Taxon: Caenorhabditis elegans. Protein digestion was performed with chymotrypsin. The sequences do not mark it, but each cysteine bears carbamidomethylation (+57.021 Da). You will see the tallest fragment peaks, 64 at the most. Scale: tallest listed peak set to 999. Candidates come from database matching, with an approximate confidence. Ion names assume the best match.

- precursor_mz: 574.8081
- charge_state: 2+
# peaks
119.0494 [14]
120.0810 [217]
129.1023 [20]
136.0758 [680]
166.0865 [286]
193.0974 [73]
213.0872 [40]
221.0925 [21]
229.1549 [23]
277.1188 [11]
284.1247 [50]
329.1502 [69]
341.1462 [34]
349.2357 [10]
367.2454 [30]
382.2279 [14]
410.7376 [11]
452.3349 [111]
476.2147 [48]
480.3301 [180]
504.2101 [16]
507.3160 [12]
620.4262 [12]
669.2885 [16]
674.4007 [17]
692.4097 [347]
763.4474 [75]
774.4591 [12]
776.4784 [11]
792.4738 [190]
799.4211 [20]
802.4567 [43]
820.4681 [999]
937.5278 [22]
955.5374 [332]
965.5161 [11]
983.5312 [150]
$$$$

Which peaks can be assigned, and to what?
y(1)+ (166.0865), y(2)+ (329.1502), y(6)+ (669.2885), b(3)+ (367.2454), b(4)+ (480.3301), b(6)+ (692.4097), b(7)+ (763.4474), b(7)++ (382.2279), b(8)+ (820.4681), b(8)++ (410.7376), b(9)+ (983.5312), b(3)-H2O+ (349.2357), b(6)-H2O+ (674.4007), b(8)-H2O+ (802.4567), b(9)-H2O+ (965.5161), a(4)+ (452.3349), a(8)+ (792.4738), a(9)+ (955.5374), internal-GY-CO (193.0974), internal-PD (213.0872), internal-GY (221.0925), internal-PDA (284.1247), internal-PDAG (341.1462), internal-PDAGY (504.2101), imm(F) (120.0810), imm(Y) (136.0758)

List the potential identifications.
RPIIPDAGYF (0.99)

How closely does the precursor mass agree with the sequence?
The error is -0.8 ppm relative to the theoretical m/z of 574.8086.

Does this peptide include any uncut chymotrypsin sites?
Missed cleavages: 1; C-terminal to Y9.

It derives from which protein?
Kynurenine--oxoglutarate transaminase (nkat-3, Q8MP09), residues 351 to 360.